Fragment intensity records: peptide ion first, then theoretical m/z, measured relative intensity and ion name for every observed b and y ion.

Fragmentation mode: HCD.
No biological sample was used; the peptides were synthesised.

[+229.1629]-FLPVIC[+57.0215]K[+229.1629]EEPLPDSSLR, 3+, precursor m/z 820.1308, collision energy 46
175.119, 4199 <y1>; 288.203, 500 <y2>; 375.235, 400 <y3>; 377.239, 10000 <b1>; 462.267, 6899 <y4>; 490.323, 5098 <b2>
577.294, 200 <y5>; 587.375, 700 <b3>; 658.912, 200 <b7^2>; 674.347, 1200 <y6>; 686.444, 1500 <b4>; 723.433, 400 <b8^2>
787.431, 200 <y7>; 787.954, 300 <b9^2>; 799.528, 600 <b5>; 830.432, 100 <y12^2>; 836.481, 100 <b10^2>; 884.484, 2100 <y8>
959.559, 200 <b6>; 1013.526, 500 <y9>; 1142.569, 200 <y10>

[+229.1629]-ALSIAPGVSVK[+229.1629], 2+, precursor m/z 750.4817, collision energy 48
301.207, 8901 <b1>; 376.276, 4500 <y1>; 408.263, 200 <y6^2>; 414.291, 5898 <b2>; 475.344, 1200 <y2>; 500.324, 500 <y8^2>
501.323, 10000 <b3>; 562.376, 1899 <y3>; 614.407, 2400 <b4>; 661.445, 300 <y4>; 685.445, 1500 <b5>; 718.466, 400 <y5>
815.519, 1600 <y6>; 839.519, 300 <b7>; 886.556, 400 <y7>

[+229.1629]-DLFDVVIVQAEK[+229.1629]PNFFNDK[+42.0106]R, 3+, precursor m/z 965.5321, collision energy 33
175.119, 1200 <y1>; 345.224, 10000 <y2>; 458.281, 1300 <b2>; 460.251, 500 <y3>; 574.294, 400 <y4>; 605.350, 800 <b3>
718.896, 2600 <y9^2>; 720.377, 3501 <b4>; 721.363, 1300 <y5>; 783.417, 600 <y10^2>; 818.936, 1000 <y11^2>; 819.445, 3101 <b5>
868.431, 300 <y6>; 882.965, 800 <y12^2>; 908.535, 5400 <b12^2>; 918.513, 3301 <b6>; 932.499, 1100 <y13^2>; 982.474, 200 <y7>
989.041, 800 <y14^2>; 1014.083, 400 <b14^2>; 1031.597, 1801 <b7>; 1038.576, 600 <y15^2>; 1079.527, 3301 <y8>; 1087.617, 300 <b15^2>
1088.110, 2000 <y16^2>; 1130.666, 800 <b8>; 1145.623, 500 <y17^2>; 1161.151, 200 <b16^2>; 1218.172, 300 <b17^2>; 1219.157, 500 <y18^2>
1258.724, 400 <b9>; 1275.686, 3000 <b18^2>; 1329.762, 200 <b10>; 1360.739, 300 <b19^2>; 1436.785, 300 <y9>; 1458.804, 300 <b11>
1565.827, 200 <y10>; 1636.865, 300 <y11>

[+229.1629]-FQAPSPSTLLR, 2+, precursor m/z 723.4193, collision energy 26
175.119, 5098 <y1>; 288.203, 200 <y2>; 377.239, 5200 <b1>; 505.297, 5000 <b2>; 576.334, 8198 <b3>; 673.387, 400 <b4>
686.420, 1000 <y6>; 760.419, 2700 <b5>; 773.452, 400 <y7>; 870.504, 10000 <y8>; 941.541, 4299 <y9>; 944.504, 600 <b7>
1045.552, 1500 <b8>; 1069.600, 4700 <y10>; 1158.636, 1801 <b9>; 1271.720, 3301 <b10>

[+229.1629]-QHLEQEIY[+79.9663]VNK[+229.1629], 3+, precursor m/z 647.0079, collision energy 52
248.147, 2300 <b2^2>; 304.690, 1100 <b3^2>; 358.229, 8301 <b1>; 369.211, 1300 <b4^2>; 376.276, 2000 <y1>; 433.240, 600 <b5^2>
490.319, 2100 <y2>; 495.288, 10000 <b2>; 589.387, 900 <y3>; 608.372, 1300 <b3>; 737.414, 1300 <b4>; 832.417, 200 <y4>
865.473, 200 <b5>; 994.516, 100 <b6>

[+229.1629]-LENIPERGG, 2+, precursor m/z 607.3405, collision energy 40
133.061, 500 <y2>; 289.162, 3101 <y3>; 343.254, 3000 <b1>; 418.204, 300 <y4>; 472.297, 3501 <b2>; 515.257, 3201 <y5>
541.314, 1400 <b7^2>; 586.340, 10000 <b3>; 628.341, 1100 <y6>; 699.424, 4900 <b4>; 742.384, 2000 <y7>; 796.477, 200 <b5>
871.427, 2100 <y8>; 925.519, 800 <b6>

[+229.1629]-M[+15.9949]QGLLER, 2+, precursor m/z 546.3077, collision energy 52
175.119, 10000 <y1>; 304.162, 800 <y2>; 377.206, 300 <b1>; 417.246, 500 <y3>; 505.264, 100 <b2>; 530.330, 200 <y4>
562.286, 400 <b3>; 587.351, 1000 <y5>; 675.370, 100 <b4>; 715.410, 600 <y6>; 788.454, 200 <b5>